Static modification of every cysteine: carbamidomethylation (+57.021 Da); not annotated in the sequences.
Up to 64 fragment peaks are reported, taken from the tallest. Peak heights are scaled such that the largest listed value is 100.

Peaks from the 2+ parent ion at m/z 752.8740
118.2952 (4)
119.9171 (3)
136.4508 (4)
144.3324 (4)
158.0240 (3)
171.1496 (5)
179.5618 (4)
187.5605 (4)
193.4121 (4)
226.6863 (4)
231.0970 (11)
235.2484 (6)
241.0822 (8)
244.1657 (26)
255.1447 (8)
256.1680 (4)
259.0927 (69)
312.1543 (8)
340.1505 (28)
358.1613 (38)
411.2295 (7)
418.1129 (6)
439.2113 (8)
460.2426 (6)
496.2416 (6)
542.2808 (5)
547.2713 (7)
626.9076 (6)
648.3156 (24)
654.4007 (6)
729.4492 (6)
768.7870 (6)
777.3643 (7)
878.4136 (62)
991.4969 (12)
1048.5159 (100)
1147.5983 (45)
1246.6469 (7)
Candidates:
1) EEVVGLTETSSQ[Deamidated]PK (99%)
Mods: deamidation on Q12; Elemental formula: C63H105N15O27; Error: +2.0 ppm; Share of listed intensity explained: 81%; Backbone bonds with an ion: 10 of 13; Source protein: B-lymphocyte antigen CD20 (MS4A1, P11836); Residues: 244-257; Measured neutral mass: 1503.733 Da; Stretches of unproven order: S11-Q12, P13-K14
Explained peaks:
231.10: a_2
241.08: b_2-H2O
244.17: y_2
256.17: internal VVG
259.09: b_2
340.15: b_3-H2O
358.16: b_3
439.21: b_4-H2O
460.24: y_4
547.27: y_5
648.32: y_6
777.36: y_7
878.41: y_8
991.50: y_9
1048.52: y_10
1147.60: y_11
1246.65: y_12

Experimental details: The sample derives from Homo sapiens. Digested with trypsin. Method used for fragmentation: HCD.